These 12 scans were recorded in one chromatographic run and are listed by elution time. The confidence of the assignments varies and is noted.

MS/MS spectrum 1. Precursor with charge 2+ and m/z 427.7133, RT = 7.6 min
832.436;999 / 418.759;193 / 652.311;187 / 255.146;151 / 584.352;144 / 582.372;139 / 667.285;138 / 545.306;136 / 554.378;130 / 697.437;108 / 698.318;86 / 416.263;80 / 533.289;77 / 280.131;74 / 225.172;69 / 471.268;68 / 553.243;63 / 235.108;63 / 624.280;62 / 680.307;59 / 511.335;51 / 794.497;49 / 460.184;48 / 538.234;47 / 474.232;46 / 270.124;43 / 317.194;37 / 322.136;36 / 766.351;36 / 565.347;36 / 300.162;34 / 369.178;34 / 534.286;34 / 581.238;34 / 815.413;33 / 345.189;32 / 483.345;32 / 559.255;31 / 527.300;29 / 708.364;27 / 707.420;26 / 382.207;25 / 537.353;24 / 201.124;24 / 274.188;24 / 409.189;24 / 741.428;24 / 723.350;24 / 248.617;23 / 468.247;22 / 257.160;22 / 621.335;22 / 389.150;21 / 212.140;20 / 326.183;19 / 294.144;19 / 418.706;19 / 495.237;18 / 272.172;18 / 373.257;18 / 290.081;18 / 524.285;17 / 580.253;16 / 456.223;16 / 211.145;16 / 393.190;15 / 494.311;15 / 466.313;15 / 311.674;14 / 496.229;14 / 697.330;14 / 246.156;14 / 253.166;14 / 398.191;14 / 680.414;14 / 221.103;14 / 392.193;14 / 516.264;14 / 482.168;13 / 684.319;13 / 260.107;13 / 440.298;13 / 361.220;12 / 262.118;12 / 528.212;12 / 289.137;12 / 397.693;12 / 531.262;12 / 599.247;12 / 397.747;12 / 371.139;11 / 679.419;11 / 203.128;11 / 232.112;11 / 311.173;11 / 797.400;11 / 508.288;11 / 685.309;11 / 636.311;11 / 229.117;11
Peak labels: a6 at 652.311 | y5-NH3 at 667.285 | y4 at 533.289 | a5 at 553.243 | b6 at 680.307 | b3 at 322.136 | y6-NH3 at 766.351 | b5 at 581.238 | y2 at 274.188 | y2-NH3 at 257.160 | a3 at 294.144 | precursor-H2O++ at 418.706 | y3 at 373.257 | y6++ at 392.193 | y4-NH3 at 516.264 | b4 at 482.168 | y5 at 684.319
Peptide: AVEC(+57.02)VVR plus a sodium ion in place of a proton (+21.982 Da), site not determined, 40%

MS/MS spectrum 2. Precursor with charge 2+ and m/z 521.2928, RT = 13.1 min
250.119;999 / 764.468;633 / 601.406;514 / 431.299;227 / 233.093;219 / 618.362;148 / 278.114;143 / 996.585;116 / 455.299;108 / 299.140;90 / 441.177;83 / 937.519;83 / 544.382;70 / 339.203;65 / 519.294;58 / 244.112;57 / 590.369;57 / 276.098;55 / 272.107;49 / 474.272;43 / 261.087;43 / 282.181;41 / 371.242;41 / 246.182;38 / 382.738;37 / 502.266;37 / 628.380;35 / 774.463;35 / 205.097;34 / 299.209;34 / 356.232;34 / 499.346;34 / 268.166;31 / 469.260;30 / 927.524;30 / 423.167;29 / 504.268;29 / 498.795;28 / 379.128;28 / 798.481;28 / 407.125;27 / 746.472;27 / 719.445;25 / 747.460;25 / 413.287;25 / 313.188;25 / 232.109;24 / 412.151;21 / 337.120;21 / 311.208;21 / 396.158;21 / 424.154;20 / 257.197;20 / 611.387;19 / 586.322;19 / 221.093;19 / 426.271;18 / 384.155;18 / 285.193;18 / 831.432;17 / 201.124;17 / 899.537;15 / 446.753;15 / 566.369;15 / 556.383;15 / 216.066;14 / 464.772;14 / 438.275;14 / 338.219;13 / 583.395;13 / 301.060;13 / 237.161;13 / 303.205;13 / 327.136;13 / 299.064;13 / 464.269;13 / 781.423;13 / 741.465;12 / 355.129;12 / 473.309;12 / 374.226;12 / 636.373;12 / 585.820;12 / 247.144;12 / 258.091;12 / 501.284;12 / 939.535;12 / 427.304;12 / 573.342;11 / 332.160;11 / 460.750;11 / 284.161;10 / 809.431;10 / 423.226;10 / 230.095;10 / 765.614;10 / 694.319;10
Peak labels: a2 at 250.119 | y6 at 764.468 | y5 at 601.406 | y3 at 431.299 | b2 at 278.114 | int GIK(+57.02)V at 455.299 | int YY-CO at 299.140 | b3 at 441.177 | y4 at 544.382 | int YGIK(+57.02) at 519.294 | b2-NH3 at 261.087 | y2 at 246.182 | y6++ at 382.738 | int IK(+57.02) at 299.209 | int GIK(+57.02) at 356.232 | y7 at 927.524 | b3-H2O at 423.167 | y3-H2O at 413.287 | b3-NH3 at 424.154 | int K(+57.02)V-CO at 257.197 | int YG at 221.093 | int YYG at 384.155 | int K(+57.02)V at 285.193 | y7++ 13C at 464.772 | int YY at 327.136 | y7++ at 464.269 | y6-NH3++ at 374.226
Peptide: NYYGIK(+57.02)VK, 45% or NYYGIKVK(+57.02), 25%

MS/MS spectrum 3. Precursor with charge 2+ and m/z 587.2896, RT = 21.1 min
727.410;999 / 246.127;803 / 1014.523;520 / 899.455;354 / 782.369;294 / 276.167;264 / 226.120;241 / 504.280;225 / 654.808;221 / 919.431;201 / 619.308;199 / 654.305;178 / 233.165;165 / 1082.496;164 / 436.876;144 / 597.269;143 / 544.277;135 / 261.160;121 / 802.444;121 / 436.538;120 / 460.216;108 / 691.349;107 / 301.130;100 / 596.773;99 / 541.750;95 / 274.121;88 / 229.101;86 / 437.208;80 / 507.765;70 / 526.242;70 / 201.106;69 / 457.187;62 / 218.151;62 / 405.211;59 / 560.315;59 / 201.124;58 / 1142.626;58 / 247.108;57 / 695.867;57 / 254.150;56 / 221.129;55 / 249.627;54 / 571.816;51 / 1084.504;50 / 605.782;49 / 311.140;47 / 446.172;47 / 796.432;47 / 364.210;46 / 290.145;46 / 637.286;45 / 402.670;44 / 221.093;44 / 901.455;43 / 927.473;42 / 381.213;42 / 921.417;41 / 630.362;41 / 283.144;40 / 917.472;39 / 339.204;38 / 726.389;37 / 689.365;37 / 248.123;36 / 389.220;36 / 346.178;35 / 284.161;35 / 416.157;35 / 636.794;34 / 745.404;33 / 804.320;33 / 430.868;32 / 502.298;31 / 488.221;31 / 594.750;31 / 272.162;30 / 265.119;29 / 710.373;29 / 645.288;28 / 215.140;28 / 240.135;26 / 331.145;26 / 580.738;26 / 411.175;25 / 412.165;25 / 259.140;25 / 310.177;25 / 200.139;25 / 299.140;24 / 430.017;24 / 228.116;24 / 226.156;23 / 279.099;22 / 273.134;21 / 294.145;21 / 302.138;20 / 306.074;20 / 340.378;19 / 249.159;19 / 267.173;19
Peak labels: y6 at 727.410 | a2 at 246.127 | y8 at 899.455 | b2 at 274.121 | b4 at 446.172 | y6++ at 364.210 | y2 at 290.145 | y5 at 630.362 | int PQI at 339.204 | y3 at 389.220 | y4 at 502.298 | y6-NH3 at 710.373 | b3 at 331.145
Peptide: C(+57.02)IGDPQIVDR via the M+1 peak, 90%
Monoisotopic mass: 1171.5656 Da; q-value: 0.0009

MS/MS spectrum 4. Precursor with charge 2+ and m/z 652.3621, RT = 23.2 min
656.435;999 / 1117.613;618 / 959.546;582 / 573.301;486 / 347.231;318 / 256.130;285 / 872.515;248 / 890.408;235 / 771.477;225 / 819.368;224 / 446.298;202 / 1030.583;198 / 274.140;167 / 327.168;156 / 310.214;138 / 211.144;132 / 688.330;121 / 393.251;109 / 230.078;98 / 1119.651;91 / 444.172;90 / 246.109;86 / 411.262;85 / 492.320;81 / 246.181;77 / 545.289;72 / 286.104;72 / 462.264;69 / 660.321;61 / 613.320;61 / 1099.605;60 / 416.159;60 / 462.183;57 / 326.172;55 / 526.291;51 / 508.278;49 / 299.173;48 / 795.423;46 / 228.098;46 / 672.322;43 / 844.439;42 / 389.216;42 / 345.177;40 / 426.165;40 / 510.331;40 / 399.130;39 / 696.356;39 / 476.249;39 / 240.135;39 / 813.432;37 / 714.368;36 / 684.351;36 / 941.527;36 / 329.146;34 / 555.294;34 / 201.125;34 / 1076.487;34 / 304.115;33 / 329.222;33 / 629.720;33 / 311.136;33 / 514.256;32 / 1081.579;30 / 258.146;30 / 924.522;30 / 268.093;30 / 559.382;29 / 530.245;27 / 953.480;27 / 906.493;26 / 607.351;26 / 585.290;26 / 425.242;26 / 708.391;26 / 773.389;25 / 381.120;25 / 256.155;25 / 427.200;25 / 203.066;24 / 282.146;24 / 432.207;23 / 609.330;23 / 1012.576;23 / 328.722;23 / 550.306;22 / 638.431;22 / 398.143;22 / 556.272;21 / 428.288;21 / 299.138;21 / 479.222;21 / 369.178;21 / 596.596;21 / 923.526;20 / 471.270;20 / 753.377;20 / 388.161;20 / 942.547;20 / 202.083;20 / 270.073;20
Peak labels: y6 at 656.435 | y11 at 1117.613 | y9 at 959.546 | y3 at 347.231 | b3-H2O at 256.130 | y8 at 872.515 | y4 at 446.298 | y10 at 1030.583 | b3 at 274.140 | b4-H2O at 327.168 | int PIV at 310.214 | int PI at 211.144 | int SAS at 246.109 | int PIVT at 411.262 | y2 at 246.181 | int STD-H2O at 286.104 | y11-H2O at 1099.605 | int DPI at 326.172 | int SAS-H2O at 228.098 | b4 at 345.177 | int PIVTV at 510.331 | int VSA-H2O at 240.135 | y9-H2O at 941.527 | int VT at 201.125 | int STD at 304.115 | y3-H2O at 329.222 | int VSA at 258.146 | y5 at 559.382 | int DPIV at 425.242 | b5 at 432.207 | y10-H2O at 1012.576 | y6++ at 328.722 | y11-H2O++ at 550.306 | y6-H2O at 638.431 | y4-H2O at 428.288 | y9-H2O++ at 471.270
Peptide: SVSASTDPIVTVK, 75%

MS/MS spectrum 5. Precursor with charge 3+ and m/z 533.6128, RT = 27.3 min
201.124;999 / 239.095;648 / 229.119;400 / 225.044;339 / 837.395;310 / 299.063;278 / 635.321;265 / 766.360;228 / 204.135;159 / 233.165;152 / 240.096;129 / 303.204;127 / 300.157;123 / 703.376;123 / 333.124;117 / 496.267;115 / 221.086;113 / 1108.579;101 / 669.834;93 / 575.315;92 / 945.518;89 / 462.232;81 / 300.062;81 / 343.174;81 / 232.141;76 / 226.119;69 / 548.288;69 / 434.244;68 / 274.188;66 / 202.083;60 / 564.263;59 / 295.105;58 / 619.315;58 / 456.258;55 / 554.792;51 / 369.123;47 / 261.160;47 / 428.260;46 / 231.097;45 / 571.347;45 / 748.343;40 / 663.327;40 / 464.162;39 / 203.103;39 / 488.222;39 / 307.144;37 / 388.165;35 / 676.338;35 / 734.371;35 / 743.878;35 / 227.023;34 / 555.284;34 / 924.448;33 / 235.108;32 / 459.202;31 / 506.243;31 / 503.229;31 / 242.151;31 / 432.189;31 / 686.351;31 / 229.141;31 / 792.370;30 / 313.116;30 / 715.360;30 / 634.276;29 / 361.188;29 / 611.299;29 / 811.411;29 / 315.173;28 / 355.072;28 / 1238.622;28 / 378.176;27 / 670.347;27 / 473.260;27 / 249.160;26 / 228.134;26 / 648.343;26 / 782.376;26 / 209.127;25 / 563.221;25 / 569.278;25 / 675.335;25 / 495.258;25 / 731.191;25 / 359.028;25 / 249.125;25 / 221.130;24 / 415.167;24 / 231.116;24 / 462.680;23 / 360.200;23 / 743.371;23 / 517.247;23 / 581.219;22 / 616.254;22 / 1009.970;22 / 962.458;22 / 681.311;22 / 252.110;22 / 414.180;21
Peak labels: a2 at 233.165 | y6 at 703.376 | y9 at 1108.579 | y11++ at 669.834 | y5 at 575.315 | y8 at 945.518 | y4 at 462.232 | y3-H2O at 343.174 | y2 at 232.141 | y10++ at 619.315 | y9++ at 554.792 | b2 at 261.160 | y12-H2O++ at 734.371 | y12++ 13C at 743.878 | y6-NH3 at 686.351 | y3 at 361.188 | y8++ at 473.260 | b11-H2O++ at 675.335 | y12++ at 743.371
Peptide: IFTEYGK(+57.02)QLTEGR, 75%

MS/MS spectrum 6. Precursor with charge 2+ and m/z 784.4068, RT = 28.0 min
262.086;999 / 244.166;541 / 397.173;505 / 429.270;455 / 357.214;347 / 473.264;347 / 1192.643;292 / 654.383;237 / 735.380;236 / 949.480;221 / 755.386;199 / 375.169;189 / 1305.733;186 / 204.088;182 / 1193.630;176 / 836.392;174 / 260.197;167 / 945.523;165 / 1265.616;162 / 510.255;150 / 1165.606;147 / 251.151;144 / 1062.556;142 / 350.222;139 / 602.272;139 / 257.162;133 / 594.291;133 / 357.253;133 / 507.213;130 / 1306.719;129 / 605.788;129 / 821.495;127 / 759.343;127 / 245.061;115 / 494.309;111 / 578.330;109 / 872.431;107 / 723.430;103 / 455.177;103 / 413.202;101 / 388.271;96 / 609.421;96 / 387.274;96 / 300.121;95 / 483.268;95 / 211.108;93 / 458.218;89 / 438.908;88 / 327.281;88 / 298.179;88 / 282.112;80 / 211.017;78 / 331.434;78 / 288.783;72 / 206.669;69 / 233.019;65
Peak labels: b2 at 262.086 | y2 at 244.166 | y10 at 1192.643 | b3 at 375.169 | y11 at 1305.733 | int VHL at 350.222 | y3 at 357.253 | b10++ at 605.788 | y7 at 821.495 | b2-NH3 at 245.061 | y4 at 494.309
Peptide: NM(+15.99)INQEVEVHLPK via the M+1 peak, 99%
Monoisotopic mass: 1565.7872 Da; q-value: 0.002

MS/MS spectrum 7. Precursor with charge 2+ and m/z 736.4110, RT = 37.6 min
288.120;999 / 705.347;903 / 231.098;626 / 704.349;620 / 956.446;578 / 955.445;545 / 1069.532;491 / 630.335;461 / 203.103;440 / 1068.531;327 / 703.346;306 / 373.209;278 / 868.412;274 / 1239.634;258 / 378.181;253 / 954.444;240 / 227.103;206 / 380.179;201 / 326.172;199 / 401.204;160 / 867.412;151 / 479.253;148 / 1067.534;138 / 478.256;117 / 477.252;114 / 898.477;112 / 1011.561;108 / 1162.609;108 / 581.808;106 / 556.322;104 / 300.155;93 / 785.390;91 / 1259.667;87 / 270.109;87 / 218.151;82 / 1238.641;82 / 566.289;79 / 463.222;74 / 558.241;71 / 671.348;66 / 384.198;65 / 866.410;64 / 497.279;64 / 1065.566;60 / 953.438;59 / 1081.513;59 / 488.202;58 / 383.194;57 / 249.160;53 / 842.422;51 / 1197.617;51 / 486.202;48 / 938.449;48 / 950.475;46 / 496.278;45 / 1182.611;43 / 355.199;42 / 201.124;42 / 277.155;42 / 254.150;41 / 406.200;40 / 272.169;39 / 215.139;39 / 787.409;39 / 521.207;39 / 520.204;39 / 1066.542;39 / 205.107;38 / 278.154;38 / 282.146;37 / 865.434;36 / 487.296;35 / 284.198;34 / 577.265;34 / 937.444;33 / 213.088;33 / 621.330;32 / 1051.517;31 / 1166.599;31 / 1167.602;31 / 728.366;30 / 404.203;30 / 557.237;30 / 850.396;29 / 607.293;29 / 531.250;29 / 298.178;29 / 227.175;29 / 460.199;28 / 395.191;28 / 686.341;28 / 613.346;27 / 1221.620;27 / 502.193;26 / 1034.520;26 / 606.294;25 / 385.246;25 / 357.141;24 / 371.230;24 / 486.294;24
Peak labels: none
Peptide: none found

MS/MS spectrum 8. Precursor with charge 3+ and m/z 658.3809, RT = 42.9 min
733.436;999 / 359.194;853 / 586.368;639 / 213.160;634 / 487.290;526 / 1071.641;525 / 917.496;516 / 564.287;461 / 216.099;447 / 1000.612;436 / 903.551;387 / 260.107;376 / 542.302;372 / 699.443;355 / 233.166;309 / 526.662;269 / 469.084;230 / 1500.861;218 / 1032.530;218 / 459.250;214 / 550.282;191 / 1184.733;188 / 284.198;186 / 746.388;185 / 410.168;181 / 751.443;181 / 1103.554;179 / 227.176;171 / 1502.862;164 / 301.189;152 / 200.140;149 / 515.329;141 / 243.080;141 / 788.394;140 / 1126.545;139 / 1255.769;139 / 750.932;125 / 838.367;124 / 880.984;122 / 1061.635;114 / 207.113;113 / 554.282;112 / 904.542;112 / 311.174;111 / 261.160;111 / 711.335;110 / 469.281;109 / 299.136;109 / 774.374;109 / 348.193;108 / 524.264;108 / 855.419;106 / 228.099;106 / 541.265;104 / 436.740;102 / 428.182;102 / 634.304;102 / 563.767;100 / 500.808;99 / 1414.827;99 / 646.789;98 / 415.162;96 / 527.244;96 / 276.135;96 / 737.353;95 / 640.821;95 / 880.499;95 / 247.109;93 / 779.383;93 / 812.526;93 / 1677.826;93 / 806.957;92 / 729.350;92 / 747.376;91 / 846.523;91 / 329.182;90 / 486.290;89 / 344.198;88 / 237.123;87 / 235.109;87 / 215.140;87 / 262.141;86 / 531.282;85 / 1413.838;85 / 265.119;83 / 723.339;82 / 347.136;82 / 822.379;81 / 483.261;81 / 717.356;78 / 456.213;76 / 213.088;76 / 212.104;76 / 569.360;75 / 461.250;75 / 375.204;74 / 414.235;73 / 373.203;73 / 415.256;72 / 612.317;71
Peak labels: y3 at 359.194 | b2 at 213.160 | y4 at 487.290 | y10 at 1071.641 | y9 at 1000.612 | y6 at 699.443 | y15 at 1500.861 | y11 at 1184.733 | b8 at 788.394 | y12 at 1255.769 | y15++ at 750.932 | y4-H2O at 469.281 | y9++ at 500.808 | y17++ at 880.499 | y7 at 812.526 | b3 at 344.198 | y2 at 262.141 | y14 at 1413.838 | b7 at 717.356 | int STIL at 415.256
Peptide: VIMQSGTALASTILVKPDK via the M+1 peak, 99%
Monoisotopic mass: 1971.1074 Da; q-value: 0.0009

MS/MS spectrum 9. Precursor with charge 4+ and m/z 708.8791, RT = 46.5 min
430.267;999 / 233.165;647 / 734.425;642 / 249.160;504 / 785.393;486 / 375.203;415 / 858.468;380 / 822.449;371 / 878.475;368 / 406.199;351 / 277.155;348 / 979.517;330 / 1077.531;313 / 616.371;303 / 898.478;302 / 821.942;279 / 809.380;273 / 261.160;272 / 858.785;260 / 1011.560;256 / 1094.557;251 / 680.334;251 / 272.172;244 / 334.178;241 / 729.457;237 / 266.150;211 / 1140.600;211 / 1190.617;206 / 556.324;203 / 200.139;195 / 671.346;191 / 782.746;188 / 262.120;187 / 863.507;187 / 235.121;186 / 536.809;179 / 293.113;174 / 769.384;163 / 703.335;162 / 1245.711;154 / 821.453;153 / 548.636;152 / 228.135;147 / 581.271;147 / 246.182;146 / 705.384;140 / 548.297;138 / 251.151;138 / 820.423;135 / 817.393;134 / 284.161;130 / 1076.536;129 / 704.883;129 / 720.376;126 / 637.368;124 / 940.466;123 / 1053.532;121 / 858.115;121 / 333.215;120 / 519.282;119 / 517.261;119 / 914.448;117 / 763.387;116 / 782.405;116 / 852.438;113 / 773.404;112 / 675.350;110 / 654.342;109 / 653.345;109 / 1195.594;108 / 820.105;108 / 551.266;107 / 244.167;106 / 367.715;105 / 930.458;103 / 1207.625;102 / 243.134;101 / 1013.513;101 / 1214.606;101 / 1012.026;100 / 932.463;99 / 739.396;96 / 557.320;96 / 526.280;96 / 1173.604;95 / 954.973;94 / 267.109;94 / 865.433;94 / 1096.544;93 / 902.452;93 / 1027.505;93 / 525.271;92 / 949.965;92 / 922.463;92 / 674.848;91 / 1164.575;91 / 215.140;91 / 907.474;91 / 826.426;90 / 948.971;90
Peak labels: y4 at 430.267 | a2 at 233.165 | b12-H2O++ at 785.393 | b3 at 375.203 | y14++ 13C at 822.449 | y15++ at 878.475 | b8 at 1077.531 | y6 at 616.371 | y14++ at 821.942 | b2 at 261.160 | y7 at 729.457 | int SVP-H2O at 266.150 | b9 at 1190.617 | y19+++ 13C at 782.746 | y11 at 1245.711 | y14+++ 13C at 548.636 | y2 at 246.182 | y12++ 13C at 705.384 | y14+++ at 548.297 | int SVP at 284.161 | y12++ at 704.883 | y18+++ at 720.376 | b7 at 940.466 | y21+++ at 858.115 | y3 at 333.215 | int TTK(+57.02)E at 517.261 | y19+++ at 782.405 | y13++ at 773.404 | y20+++ at 820.105 | b9-NH3 at 1173.604 | b7-H2O at 922.463 | y19-NH3++ at 1164.575
Peptide: LFNLWHEHLPHYTTK(+57.02)ELSVPSVK, 50% or LFNLWHEHLPHYTTKE(+57.02)LSVPSVK, 20%

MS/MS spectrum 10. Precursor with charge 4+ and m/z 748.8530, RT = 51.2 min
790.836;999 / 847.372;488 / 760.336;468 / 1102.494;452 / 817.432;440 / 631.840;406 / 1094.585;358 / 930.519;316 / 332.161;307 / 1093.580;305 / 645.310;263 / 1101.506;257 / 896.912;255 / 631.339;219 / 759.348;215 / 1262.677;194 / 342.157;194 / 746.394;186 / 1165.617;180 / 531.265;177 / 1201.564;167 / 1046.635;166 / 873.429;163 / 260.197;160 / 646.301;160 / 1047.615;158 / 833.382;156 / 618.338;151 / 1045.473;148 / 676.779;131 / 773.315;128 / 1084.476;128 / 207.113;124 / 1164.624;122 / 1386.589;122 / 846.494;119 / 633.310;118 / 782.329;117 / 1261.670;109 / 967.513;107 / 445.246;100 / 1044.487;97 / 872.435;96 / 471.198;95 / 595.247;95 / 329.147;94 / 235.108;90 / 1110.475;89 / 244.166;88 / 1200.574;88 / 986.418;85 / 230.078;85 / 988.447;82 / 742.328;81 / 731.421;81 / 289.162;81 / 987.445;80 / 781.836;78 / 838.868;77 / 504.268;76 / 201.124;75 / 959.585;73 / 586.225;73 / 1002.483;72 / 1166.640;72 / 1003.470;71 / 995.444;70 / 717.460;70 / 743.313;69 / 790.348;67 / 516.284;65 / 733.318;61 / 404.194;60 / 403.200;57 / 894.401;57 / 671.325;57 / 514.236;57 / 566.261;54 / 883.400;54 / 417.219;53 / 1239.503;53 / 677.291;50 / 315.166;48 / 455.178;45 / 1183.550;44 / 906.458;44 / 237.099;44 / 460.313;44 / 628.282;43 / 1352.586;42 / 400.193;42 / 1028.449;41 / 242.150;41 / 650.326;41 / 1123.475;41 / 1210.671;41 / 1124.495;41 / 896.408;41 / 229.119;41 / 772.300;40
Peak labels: b14++ at 790.836 | b15++ at 847.372 | y5 at 645.310 | y10 at 1101.506 | b16++ at 896.912 | y6 at 759.348 | b3 at 342.157 | y4 at 531.265 | b12++ at 676.779 | y10-NH3 at 1084.476 | b14-NH3++ at 782.329 | y9 at 1044.487 | y7 at 872.435 | b4 at 471.198 | int VGGD at 329.147 | y11 at 1200.574 | b9 at 986.418 | int GGD at 230.078 | y6-NH3 at 742.328 | y2 at 289.162 | b14-H2O++ at 781.836 | b15-NH3++ at 838.868 | b5 at 586.225 | b19++ at 1003.470 | b13++ at 733.318 | y4-NH3 at 514.236 | y3 at 417.219 | y11-NH3 at 1183.550 | y5-NH3 at 628.282 | y3-NH3 at 400.193 | y12++ at 650.326 | b10 at 1123.475 | b7 at 772.300
Peptide: GHFEN(+0.98)GETIHNDLDIVVGGDLNNNQNR, 98%
Monoisotopic mass: 2991.3707 Da; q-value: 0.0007

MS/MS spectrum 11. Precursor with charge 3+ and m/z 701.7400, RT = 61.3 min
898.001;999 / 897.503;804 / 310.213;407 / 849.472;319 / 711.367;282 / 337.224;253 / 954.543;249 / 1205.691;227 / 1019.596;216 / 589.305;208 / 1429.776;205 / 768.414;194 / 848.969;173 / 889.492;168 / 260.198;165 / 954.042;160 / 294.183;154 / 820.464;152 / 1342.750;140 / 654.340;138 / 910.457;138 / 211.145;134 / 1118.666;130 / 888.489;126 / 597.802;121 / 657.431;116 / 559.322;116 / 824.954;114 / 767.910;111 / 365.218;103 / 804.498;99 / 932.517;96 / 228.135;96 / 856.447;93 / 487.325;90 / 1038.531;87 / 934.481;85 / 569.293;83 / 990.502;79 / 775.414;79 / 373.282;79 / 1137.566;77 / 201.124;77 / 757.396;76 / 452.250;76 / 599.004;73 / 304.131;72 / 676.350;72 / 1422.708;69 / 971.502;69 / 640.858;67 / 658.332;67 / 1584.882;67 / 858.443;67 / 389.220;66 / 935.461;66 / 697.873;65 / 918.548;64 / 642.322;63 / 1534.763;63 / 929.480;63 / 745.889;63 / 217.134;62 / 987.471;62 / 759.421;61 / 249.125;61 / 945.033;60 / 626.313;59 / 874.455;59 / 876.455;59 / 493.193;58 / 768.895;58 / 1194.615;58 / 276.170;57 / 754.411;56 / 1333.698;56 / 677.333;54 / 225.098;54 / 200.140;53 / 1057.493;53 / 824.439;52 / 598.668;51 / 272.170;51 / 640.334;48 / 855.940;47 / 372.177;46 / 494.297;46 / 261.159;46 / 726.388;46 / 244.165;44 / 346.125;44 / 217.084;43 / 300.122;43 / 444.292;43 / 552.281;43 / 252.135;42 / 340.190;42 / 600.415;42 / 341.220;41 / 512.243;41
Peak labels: y17++ 13C at 898.001 | y17++ at 897.503 | b3 at 310.213 | y16++ 13C at 849.472 | y18++ 13C at 954.543 | y11 at 1205.691 | y9 at 1019.596 | y13 at 1429.776 | y16++ at 848.969 | y2 at 260.198 | y18++ at 954.042 | y15++ at 820.464 | y12 at 1342.750 | y10 at 1118.666 | y17-H2O++ at 888.489 | y6 at 657.431 | int LPGP at 365.218 | y7 at 804.498 | y4 at 487.325 | y3 at 373.282 | int PGPIS at 452.250 | y17+++ 13C at 599.004 | y8 at 918.548 | y18-H2O++ at 945.033 | y17+++ at 598.668 | y4++ at 244.165 | int PGP at 252.135 | y5 at 600.415 | int LNL at 341.220
Peptide: PVLPGPISHSVTNFGLNLLK, 99%
Monoisotopic mass: 2102.1888 Da; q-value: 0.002

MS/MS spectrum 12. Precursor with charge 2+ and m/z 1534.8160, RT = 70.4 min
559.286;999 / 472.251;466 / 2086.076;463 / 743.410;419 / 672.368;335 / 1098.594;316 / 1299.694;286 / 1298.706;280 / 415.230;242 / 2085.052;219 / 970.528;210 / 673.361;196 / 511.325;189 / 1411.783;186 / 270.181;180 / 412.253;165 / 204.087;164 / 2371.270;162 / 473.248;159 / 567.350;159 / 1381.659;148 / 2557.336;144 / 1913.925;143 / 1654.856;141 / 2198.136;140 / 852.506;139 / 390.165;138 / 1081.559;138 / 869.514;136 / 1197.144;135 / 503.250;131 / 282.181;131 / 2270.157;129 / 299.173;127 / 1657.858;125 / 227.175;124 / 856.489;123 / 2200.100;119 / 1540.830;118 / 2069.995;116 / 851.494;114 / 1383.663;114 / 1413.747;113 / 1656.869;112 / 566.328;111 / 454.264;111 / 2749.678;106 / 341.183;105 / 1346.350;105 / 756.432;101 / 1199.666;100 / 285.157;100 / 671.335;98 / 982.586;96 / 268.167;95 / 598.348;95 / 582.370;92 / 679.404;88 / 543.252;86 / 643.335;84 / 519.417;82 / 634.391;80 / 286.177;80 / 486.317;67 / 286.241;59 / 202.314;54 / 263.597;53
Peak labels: y6 at 559.286 | y5 at 472.251 | y8 at 743.410 | y7 at 672.368 | y11 at 1098.594 | y13 at 1298.706 | y4 at 415.230 | y10 at 970.528 | b5 at 511.325 | y14 at 1411.783 | b4 at 412.253 | y25 at 2557.336 | y16 at 1654.856 | y11-NH3 at 1081.559 | b9 at 869.514 | y22 at 2270.157 | int LGQ at 299.173 | b2 at 227.175 | y9 at 856.489 | y15 at 1540.830 | b9-H2O at 851.494 | b14 at 1413.747 | int GQV at 285.157 | b10 at 982.586 | int VSV-H2O at 268.167 | b6 at 598.348 | b7-H2O at 679.404 | int VSV at 286.177
Peptide: LLGQVSVTAIGN(+0.98)C(+57.02)VNELTVQNLAISGPNGK via the M+1 peak, 80% or LLGQVSVTAIGNC(+57.02)VNELTVQNLAISGPNGK via the M+2 peak, 10%

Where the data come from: Material from Galleria mellonella was analysed. Saliva diluted in Tris-Cl/NaCl/DTT/glycerol buffer; tryptic peptides separated on Easy-nLC 1000 with PepMap C18 (15 cm), 60 min gradient; Q Exactive HF, data-dependent top-15 HCD, positive mode; Sequest/Proteome Discoverer search. Sample conditions: material: saliva; time: larva; medium: beeswax. Protease: trypsin. These spectra were measured on Q Exactive HF.